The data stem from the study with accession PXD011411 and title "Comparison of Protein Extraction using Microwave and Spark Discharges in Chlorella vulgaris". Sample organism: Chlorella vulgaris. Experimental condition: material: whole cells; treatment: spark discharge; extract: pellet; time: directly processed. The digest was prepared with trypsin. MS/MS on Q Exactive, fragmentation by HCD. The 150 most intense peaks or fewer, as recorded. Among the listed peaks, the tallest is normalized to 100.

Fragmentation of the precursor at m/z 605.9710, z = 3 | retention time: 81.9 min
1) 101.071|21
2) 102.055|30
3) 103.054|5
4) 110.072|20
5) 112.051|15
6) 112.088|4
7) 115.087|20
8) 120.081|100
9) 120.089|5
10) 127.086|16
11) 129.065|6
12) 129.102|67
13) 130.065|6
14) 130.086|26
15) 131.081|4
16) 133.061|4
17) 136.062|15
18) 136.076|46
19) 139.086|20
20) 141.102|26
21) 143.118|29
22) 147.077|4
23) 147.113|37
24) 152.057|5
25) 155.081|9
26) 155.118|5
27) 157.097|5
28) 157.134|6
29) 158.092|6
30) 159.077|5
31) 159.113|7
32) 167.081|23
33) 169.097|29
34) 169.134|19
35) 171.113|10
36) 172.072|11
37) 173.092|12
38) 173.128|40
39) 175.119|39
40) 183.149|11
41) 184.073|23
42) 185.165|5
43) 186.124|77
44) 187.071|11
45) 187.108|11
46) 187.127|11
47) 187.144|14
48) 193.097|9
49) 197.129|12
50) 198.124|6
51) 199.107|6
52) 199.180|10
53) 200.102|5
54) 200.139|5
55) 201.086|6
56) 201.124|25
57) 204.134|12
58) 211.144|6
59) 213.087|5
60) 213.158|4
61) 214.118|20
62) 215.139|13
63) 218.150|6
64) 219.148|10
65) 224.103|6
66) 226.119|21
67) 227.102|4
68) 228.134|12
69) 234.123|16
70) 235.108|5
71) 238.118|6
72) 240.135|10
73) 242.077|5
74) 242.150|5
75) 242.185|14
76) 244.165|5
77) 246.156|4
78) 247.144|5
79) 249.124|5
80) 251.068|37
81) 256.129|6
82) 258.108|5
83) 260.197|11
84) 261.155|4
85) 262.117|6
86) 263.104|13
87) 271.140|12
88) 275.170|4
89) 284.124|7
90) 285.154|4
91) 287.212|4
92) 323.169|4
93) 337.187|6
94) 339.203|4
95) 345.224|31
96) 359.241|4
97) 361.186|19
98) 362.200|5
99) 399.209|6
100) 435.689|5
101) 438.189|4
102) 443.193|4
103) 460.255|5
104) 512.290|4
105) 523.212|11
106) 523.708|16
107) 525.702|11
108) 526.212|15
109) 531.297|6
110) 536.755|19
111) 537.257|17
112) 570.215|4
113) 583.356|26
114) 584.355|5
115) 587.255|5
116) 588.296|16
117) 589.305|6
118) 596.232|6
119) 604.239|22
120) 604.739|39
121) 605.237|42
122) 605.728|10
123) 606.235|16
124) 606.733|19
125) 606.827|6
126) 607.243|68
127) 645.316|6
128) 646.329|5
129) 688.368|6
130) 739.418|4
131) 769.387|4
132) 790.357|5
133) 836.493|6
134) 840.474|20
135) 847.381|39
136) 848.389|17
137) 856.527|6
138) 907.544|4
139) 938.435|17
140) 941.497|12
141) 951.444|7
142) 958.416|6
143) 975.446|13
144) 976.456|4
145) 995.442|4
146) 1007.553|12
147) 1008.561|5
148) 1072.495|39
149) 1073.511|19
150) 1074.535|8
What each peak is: 101.071 immonium Q, 102.055 immonium E, 112.088 immonium R-NH3, 120.081 immonium F, 158.092 y1-NH3, 175.119 y1, 186.124 a2, 187.127 a2 isotope, 214.118 b2, 271.140 internal VGN, 285.154 internal GNL, 339.203 internal LPQ, 345.224 y3, 361.186 b3, 460.255 b4, 536.755 y10 2+, 537.257 y10 2+ isotope, 847.381 y8, 848.389 y8 isotope, 958.416 y9-NH3, 975.446 y9, 976.456 y9 isotope, 1072.495 y10
Ranking:
1. NVFVGNLPQGSNEDGLR 0.90
Elemental formula: C77H122N24O27; Theoretical neutral mass: 1814.8911 Da; Mass error: +0.0 ppm; Matched intensity: 26%; Bond coverage: 8 of 16; Species: Chlorella vulgaris; Order not fixed by the main ion series: N1-V2, G5-L7, G10-D14, G15-L16